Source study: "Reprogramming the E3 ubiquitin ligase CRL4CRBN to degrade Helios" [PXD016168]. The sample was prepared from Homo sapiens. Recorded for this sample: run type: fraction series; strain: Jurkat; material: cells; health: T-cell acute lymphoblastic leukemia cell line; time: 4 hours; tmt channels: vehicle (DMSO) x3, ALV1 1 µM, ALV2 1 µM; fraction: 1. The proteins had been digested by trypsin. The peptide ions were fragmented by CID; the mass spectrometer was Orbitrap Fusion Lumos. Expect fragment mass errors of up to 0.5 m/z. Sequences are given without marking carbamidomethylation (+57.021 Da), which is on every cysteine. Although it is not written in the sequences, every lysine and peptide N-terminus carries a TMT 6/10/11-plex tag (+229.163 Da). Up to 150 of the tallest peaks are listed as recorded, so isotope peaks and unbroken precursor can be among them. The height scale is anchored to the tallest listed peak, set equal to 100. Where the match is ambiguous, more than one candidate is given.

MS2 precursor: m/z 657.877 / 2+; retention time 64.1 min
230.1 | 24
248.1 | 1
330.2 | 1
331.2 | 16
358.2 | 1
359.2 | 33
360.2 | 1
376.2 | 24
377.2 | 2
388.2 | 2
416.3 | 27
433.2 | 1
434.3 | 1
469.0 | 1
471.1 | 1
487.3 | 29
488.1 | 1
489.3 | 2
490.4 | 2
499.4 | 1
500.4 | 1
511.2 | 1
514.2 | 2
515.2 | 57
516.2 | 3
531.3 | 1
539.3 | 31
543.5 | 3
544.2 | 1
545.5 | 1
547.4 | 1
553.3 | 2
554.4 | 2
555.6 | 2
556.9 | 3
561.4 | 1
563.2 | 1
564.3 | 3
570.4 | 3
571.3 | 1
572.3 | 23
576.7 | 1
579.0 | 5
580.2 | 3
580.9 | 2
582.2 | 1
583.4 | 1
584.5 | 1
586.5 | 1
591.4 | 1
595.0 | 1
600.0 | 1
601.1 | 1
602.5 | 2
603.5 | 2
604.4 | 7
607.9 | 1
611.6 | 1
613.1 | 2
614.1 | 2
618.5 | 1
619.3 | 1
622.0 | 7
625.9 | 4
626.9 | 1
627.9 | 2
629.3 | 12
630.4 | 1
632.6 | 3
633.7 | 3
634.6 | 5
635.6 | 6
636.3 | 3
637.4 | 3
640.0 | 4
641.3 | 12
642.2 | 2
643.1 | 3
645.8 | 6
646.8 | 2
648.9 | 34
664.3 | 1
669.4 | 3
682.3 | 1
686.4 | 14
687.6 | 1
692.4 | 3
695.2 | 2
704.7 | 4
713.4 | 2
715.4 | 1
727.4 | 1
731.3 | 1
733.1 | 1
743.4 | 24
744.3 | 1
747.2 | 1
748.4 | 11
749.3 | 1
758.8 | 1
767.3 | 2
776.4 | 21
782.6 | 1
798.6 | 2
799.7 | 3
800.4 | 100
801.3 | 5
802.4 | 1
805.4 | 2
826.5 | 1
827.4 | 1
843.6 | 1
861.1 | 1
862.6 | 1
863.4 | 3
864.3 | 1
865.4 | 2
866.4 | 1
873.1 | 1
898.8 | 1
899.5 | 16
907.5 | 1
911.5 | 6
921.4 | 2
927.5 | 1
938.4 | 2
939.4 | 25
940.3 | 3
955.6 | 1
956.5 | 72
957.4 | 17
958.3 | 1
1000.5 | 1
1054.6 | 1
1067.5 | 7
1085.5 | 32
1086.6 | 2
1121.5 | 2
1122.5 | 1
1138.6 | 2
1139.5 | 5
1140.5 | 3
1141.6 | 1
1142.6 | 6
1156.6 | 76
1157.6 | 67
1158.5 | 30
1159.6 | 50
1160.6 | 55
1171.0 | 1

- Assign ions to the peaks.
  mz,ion
331.2,a1
359.2,b1
360.2,b1 iso1
376.2,y1
377.2,y1 iso1
416.3,b2
487.3,a3
515.2,b3
516.2,b3 iso1
539.3,y2
572.3,b4
629.3,b5
630.4,b5 iso1
648.9,p-H2O++
669.4,y3-NH3
686.4,y3
743.4,y4
744.3,y4 iso1
748.4,a6
776.4,b6
800.4,y5
801.3,y5 iso1
899.5,y6
911.5,a7
939.4,b7
940.3,b7 iso1
956.5,y7
957.4,y7 iso1

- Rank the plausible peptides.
  - EGVGGFYK (99%)

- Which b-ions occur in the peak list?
  b1, b2, b3, b4, b5, b6 and b7.